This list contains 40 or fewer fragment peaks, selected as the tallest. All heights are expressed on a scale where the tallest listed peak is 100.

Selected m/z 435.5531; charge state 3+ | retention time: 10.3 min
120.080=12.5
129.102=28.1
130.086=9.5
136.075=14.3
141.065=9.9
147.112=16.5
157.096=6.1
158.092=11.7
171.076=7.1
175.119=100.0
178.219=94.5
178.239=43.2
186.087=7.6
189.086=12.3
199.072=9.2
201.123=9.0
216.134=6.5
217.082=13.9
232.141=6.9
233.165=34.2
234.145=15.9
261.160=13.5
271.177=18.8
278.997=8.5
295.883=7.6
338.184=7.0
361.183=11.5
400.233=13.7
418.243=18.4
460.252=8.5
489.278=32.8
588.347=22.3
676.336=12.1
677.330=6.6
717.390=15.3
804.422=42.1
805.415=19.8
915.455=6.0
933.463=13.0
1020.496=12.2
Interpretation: VGGASESEVGERK
P(correct): 0.99
Alternative assignments: n/a
Mods: none
Formula: C52H89N17O22
Calculated mass: 1303.6368 Da
Mass error: +0.5 ppm
Share of listed intensity explained: 28%
Cleavages seen: 8 of 12
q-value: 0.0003
Precursor neutral mass: 1303.637 Da
Stretches of unproven order: V1-G2, G3-A4, G10-R12
Assignments:
120.080=12.5 <none>
129.102=28.1 <a2>
130.086=9.5 <y1-NH3>
136.075=14.3 <none>
141.065=9.9 <none>
147.112=16.5 <y1>
157.096=6.1 <b2>
158.092=11.7 <none>
171.076=7.1 <none>
175.119=100.0 <none>
178.219=94.5 <none>
178.239=43.2 <none>
186.087=7.6 <int(GGA)>
189.086=12.3 <none>
199.072=9.2 <none>
201.123=9.0 <none>
216.134=6.5 <none>
217.082=13.9 <none>
232.141=6.9 <none>
233.165=34.2 <none>
234.145=15.9 <none>
261.160=13.5 <none>
271.177=18.8 <none>
278.997=8.5 <none>
295.883=7.6 <none>
338.184=7.0 <none>
361.183=11.5 <none>
400.233=13.7 <none>
418.243=18.4 <none>
460.252=8.5 <none>
489.278=32.8 <y4>
588.347=22.3 <y5>
676.336=12.1 <none>
677.330=6.6 <none>
717.390=15.3 <y6>
804.422=42.1 <y7>
805.415=19.8 <none>
915.455=6.0 <y8-H2O>
933.463=13.0 <y8>
1020.496=12.2 <y9>

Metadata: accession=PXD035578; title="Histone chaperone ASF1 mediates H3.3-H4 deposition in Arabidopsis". Organism of origin: Arabidopsis thaliana. Experimental condition: strain: Col-0; method: IP-MS, 140 min gradient, Orbitrap. Digestion was done with trypsin. Fragmentation used: HCD.